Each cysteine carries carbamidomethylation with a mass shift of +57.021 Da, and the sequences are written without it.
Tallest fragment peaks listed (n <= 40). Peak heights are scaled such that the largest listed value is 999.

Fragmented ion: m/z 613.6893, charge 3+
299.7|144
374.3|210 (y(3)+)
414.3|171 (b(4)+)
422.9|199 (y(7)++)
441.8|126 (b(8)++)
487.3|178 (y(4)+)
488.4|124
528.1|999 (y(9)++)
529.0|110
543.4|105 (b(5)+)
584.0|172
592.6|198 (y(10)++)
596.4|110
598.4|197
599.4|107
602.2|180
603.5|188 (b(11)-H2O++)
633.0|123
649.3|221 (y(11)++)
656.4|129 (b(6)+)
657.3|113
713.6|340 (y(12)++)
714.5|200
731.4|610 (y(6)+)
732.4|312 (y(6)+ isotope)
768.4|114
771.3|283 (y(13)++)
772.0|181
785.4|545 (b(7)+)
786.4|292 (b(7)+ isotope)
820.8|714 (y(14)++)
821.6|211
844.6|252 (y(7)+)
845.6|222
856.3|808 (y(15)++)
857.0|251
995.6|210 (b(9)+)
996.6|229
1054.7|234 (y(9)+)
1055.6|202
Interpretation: KAVDELEPLLDELKAR [very high, 99%]
Error: +16.9 ppm | Intensity explained: 71% | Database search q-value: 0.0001 | Measured neutral mass: 1838.046 Da | Stretches of unproven order: D11-E12, K14-R16

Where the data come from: Sample conditions: organism: Azotobacter chroococcum; strain: NCIMB 8003; material: cells. Digestion: trypsin. The mass spectrometer used was Orbitrap Fusion, with CID as the fragmentation method. Fragments were measured at unit resolution, so match them within 0.5 m/z.